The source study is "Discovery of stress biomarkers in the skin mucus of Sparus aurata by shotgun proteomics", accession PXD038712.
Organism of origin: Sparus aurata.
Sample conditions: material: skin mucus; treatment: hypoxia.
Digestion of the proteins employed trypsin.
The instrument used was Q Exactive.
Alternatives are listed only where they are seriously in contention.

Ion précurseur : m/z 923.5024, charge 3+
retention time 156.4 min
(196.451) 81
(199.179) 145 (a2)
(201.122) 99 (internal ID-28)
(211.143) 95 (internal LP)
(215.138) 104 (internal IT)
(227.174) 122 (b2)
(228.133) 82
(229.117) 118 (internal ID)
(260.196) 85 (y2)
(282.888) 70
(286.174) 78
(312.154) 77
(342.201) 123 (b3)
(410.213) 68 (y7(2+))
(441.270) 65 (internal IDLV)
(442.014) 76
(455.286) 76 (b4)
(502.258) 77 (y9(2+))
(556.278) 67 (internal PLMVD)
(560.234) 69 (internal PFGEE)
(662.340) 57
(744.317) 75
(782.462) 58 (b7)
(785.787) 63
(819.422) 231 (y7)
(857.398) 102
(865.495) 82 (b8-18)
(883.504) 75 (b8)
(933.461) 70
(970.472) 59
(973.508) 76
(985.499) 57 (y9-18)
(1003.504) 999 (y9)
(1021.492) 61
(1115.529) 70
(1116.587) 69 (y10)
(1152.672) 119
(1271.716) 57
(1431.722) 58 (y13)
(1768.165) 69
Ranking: {"LIDLVDITLPLMVDTLPSPFGEEIK": 0.90}
Mods: none
Molecular formula: C128H210N26O39S
Intensity explained: 69%
Bonds covered: 10 of 24
Precursor neutral mass: 2767.485 Da